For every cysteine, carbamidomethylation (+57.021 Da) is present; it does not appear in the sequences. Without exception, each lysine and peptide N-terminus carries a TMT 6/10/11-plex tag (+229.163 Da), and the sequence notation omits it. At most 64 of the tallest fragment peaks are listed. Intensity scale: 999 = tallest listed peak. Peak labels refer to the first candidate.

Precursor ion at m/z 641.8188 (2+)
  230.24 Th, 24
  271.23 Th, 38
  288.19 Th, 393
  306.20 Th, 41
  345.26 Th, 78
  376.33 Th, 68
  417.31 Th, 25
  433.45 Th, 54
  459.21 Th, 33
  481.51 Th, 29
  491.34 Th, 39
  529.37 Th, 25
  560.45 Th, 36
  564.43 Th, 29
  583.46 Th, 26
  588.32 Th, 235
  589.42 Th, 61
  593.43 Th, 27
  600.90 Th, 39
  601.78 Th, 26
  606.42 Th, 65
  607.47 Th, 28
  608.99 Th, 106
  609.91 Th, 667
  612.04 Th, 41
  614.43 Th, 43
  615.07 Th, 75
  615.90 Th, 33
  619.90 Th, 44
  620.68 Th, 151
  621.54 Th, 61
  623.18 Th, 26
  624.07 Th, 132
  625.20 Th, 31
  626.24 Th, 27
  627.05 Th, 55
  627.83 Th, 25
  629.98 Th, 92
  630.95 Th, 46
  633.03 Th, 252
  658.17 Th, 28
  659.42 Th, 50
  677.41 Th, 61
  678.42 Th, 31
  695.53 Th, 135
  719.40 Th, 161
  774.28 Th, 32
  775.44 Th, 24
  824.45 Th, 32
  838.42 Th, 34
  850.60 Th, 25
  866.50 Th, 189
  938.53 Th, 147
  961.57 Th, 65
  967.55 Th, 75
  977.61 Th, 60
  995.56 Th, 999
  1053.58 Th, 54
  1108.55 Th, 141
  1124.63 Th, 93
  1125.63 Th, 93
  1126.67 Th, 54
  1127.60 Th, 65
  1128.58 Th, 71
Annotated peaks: 288.19 = y2 +IR | 417.31 = y3 +E | 564.43 = y4 +F | 695.53 = y5 +M | 824.45 = y6 +E | 938.53 = y7 +N | 345.26 = b1 +D | 459.21 = b2 +N | 588.32 = b3 +E | 719.40 = b4 +M | 866.50 = b5 +F | 995.56 = b6 +E | 1108.55 = b7 +I | 271.23 = y2-17 | 677.41 = y5-18 | 560.45 = a3 | 838.42 = a5 | 967.55 = a6 | 633.03 = p-18^2 | 589.42 = b3 iso1
Best candidate: DNEMFEIR
Estimated confidence: 0.99
Molecular formula: C52[13C]4H88N13[15N]O18S | Calculated mass: 1281.6226 Da | Error: +0.3 ppm | Explained intensity: 52% | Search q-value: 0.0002 | Protein's organism: Homo sapiens | Order taken from the database: none

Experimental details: Species: Homo sapiens. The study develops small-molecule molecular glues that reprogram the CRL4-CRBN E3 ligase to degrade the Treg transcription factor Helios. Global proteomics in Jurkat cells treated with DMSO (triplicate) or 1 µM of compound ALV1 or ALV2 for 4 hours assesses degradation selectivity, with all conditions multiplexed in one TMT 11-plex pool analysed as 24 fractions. Sample details: run type: fraction series; strain: Jurkat; material: cells; health: T-cell acute lymphoblastic leukemia cell line; time: 4 hours; tmt channels: vehicle (DMSO) x3, ALV1 1 µM, ALV2 1 µM; fraction: 18. Digestion enzyme: trypsin. The measurements used Orbitrap Fusion Lumos as the mass spectrometer and CID for fragmentation. MS2 resolution: low (0.5 m/z tolerance).